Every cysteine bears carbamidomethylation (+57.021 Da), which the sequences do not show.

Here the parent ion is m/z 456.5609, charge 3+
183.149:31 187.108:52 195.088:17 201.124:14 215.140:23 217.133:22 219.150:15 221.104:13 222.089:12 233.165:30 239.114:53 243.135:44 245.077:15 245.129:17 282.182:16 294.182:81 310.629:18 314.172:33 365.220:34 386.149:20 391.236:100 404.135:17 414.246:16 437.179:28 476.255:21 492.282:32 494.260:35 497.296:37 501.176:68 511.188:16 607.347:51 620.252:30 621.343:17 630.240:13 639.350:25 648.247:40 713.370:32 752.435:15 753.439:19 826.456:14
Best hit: THM(ox)DFIIEAFK (99%)
PTMs: oxidation on M3 | Share of listed intensity explained: 44% | Bonds covered: 8 of 10 | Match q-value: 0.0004 | Peptide ends: one end was not made by the enzyme | Residues whose order the peaks leave open: T1-H2, F10-K11
Fragment assignments: 221.104 b2-H2O | 239.114 b2 | 294.182 y2 | 314.172 IEA internal | 365.220 y3 | 386.149 b3 | 437.179 b4-CH4SO | 476.255 y4-H2O | 494.260 y4 | 501.176 b4 | 607.347 y5 | 620.252 a5 | 630.240 b5-H2O | 648.247 b5

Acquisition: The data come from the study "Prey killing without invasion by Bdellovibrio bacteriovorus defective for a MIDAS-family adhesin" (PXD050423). Experimental condition: organism: Escherichia coli prey with Bdellovibrio bacteriovorus predator; strain: B. bacteriovorus HD100 Δbd0875 on E. coli S17-1; material: empty bdelloplasts enriched by Percoll gradient; genotype: predator deletion of bd0875 (MIDAS adhesin). Proteolytic enzyme: trypsin. Instrument: Q Exactive, HCD.